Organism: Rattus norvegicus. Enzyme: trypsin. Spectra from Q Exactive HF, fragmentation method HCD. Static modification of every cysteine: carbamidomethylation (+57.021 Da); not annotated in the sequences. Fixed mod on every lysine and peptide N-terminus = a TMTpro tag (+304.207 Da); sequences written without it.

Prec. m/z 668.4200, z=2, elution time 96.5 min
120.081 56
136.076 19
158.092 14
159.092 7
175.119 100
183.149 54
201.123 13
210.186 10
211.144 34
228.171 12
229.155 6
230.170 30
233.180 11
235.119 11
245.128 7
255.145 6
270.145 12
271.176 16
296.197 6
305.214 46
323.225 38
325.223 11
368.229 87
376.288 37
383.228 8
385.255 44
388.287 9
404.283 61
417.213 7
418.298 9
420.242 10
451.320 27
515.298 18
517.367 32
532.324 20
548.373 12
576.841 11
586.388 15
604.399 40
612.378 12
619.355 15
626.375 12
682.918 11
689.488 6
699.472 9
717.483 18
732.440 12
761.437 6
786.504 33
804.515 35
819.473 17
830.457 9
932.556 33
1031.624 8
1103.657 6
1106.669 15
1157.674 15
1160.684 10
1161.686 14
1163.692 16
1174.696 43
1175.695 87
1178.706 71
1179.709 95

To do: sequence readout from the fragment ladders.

Charge 2+ and m/z 668.4200 put the neutral mass of the precursor at 1334.825 Da.

Reading from the C-terminal end, the y series starts at water plus a proton (19.018):
y1 175.119: +156.101 = R
y3 385.255: +210.136 = a gap that could be L/I + P
y4 532.324: +147.069 = F
y5 619.355: +87.031 = S
y6 732.440: +113.085 = L/I
y7 819.473: +87.033 = S
y8 932.556: +113.083 = L/I
From the last y ion to the whole peptide (MH+): 403.28 = V with the terminal +304.21

b ions read from the N-terminal end; the starting point is a proton (1.007):
b1 404.283: +403.276 = V with the terminal +304.21
b2 517.367: +113.084 = L/I
b3 604.399: +87.032 = S
b4 717.483: +113.084 = L/I
b5 804.515: +87.032 = S

Combined: VLSLSF[210.136]R. These steps give only the mass of each gap. L is written for L/I.

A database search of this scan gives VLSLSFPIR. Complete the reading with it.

PI accounts for the 210.136 gap (calc. 210.137).
Total: 1334.825 Da calculated, 1334.825 Da from the precursor.

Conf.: 0.99
Interpreted peaks: 175.12 is y1, 385.26 is y3, 532.32 is y4, 619.36 is y5, 732.44 is y6, 819.47 is y7, 932.56 is y8, 404.28 is b1, 517.37 is b2, 604.40 is b3, 717.48 is b4, 804.52 is b5, 158.09 is y1-17, 271.18 is y2-17, 368.23 is y3-17, 515.30 is y4-17, 586.39 is b3-18, 699.47 is b4-18, 786.50 is b5-18, 376.29 is a1, 689.49 is a4, 183.15 is int PI-28, 201.12 is int LS, 211.14 is int PI, 245.13 is int FP, 120.08 is immonium F, 305.21 is tag ion